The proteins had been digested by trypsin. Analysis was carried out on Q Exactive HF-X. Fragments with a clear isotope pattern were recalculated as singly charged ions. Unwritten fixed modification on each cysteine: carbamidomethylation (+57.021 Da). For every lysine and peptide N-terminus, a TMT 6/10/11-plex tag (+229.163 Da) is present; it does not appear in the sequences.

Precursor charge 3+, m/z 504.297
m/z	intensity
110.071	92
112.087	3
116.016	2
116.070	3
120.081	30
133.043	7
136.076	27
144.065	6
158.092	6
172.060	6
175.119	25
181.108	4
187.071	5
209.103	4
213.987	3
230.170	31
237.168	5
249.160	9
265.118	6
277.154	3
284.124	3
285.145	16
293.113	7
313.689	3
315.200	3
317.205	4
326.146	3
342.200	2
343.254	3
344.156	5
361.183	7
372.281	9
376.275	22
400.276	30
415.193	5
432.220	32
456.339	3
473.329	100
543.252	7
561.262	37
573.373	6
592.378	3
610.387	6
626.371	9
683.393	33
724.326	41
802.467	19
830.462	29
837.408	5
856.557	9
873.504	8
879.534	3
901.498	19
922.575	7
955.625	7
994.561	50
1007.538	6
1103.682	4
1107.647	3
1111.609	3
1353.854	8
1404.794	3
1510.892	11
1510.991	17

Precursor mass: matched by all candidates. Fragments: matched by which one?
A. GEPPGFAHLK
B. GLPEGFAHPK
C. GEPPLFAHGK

Answer: B (GLPEGFAHPK).

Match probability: 0.99
Peaks accounted for: 376.28 (y_1+); 473.33 (y_2+); 237.17 (y_2++); 610.39 (y_3+); 1111.61 (y_8+); 400.28 (b_2+); 626.37 (b_4+); 683.39 (b_5+); 830.46 (b_6+); 901.50 (b_7+); 592.38 (y_3-H2O+); 372.28 (a_2+); 802.47 (a_6+); 873.50 (a_7+); 181.11 (internal AH-CO); 187.07 (internal EG); 209.10 (internal AH); 284.12 (internal PEG); 110.07 (H immonium); 120.08 (F immonium); 230.17 (intact tag)